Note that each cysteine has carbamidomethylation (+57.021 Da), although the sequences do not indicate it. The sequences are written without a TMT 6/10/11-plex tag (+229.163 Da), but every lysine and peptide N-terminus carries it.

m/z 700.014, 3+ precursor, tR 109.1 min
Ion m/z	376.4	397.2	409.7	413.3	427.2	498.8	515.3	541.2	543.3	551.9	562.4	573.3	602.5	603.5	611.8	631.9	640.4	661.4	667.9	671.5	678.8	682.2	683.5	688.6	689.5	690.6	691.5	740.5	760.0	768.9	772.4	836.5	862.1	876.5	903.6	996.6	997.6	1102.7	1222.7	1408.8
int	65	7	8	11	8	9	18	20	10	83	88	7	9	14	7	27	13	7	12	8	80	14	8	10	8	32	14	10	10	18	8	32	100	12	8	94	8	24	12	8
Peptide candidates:
- EGVSSFCPEGEQWK: 99%
Theoretical neutral mass: 2097.0243 Da; Backbone bonds with an ion: 10 of 13; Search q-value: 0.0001; Source protein: Tectonin beta-propeller repeat-containing protein 2 (TECPR2, O15040); Observed mass: 2097.020 Da; Order taken from the database: E1-V3, P8-E9
Fragment matches: 376.4 (y1), 562.4 (y2), 690.6 (y3), 876.5 (y5), 1102.7 (y7), 551.9 (y7^2+), 631.9 (y8^2+), 515.3 (b3), 602.5 (b4), 689.5 (b5), 836.5 (b6), 996.6 (b7), 498.8 (b7^2+), 1222.7 (b9), 611.8 (b9^2+), 640.4 (b10^2+), 1408.8 (b11), 768.9 (b12^2+), 862.1 (b13^2+), 671.5 (b5-H2O), 760.0 (b12-H2O^2+), 661.4 (a5), 691.5 (y3 isotope), 997.6 (b7 isotope)

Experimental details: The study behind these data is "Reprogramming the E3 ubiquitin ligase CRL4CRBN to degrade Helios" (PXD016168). Sample origin: Homo sapiens. Conditions of this sample: run type: fraction series; strain: Jurkat; material: cells; health: T-cell acute lymphoblastic leukemia cell line; time: 4 hours; tmt channels: vehicle (DMSO) x3, ALV1 1 µM, ALV2 1 µM; fraction: 17. Proteins were cut into peptides with trypsin. Instrument and fragmentation method: Orbitrap Fusion Lumos, CID. Low-resolution MS/MS; allow 0.5 m/z on fragment masses.